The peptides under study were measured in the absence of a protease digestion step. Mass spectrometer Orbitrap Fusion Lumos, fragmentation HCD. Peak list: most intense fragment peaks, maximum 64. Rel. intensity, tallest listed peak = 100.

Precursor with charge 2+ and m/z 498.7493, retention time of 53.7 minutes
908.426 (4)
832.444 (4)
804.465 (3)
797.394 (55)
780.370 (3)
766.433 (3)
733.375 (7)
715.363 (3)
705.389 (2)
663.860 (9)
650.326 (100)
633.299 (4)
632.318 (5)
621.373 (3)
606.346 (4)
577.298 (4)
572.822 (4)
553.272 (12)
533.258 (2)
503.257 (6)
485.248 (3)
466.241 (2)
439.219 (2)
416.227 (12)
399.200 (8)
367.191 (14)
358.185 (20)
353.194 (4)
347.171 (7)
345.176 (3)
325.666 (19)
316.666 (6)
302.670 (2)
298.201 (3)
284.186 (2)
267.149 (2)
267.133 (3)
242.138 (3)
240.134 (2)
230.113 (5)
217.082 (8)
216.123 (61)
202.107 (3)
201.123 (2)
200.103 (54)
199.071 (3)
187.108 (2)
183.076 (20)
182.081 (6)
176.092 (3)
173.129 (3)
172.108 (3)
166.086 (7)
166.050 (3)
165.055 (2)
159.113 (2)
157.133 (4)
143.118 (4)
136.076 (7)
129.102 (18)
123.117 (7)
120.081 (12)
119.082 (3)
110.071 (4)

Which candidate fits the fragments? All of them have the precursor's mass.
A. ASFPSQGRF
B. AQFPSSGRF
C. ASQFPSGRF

B, AQFPSSGRF.

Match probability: 99%
Explained peaks:
  650.33 y6
  797.39 y7
  200.10 b2
  183.08 b2-NH3
  325.67 y6++
  553.27 y5
  120.08 immonium F
  399.20 y7++
  347.17 b3
  166.09 y1
  632.32 y6-H2O
  908.43 y8-NH3
  633.30 y6-NH3
  172.11 a2
  780.37 y7-NH3
  485.25 internal PSSGR
  466.24 y4